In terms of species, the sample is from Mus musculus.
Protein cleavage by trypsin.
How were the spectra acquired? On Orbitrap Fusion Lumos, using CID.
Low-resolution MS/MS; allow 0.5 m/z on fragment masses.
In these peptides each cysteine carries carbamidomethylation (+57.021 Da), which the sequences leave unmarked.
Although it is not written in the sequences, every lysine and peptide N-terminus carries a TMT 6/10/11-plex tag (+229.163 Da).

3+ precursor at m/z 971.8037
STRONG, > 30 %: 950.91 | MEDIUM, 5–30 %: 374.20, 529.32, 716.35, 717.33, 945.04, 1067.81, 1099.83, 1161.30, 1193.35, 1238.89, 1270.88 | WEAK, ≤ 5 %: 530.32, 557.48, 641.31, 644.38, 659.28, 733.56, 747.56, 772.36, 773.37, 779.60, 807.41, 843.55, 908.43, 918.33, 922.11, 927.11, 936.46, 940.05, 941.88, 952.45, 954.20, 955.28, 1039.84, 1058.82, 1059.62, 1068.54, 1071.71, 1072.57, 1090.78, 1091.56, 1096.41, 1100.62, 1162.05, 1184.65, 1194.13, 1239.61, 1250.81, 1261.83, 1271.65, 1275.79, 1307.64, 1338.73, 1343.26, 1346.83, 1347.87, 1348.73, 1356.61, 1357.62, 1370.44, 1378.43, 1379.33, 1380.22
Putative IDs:
#1 ALDNEAGGRPAM[Oxidation]EPGNGSLDLGGDAAGR - more likely than not, 80%
Fragment matches: 374.20 = y4 | 529.32 = b3 | 530.32 = b3 13C | 716.35 = y8 | 717.33 = y8 13C | 772.36 = b5 | 773.37 = b5 13C | 779.60 = b13^2 | 1071.71 = y23^2 | 1099.83 = b20^2 | 1193.35 = y25^2 | 1270.88 = b24^2 | 1356.61 = y15 | 1357.62 = y15 13C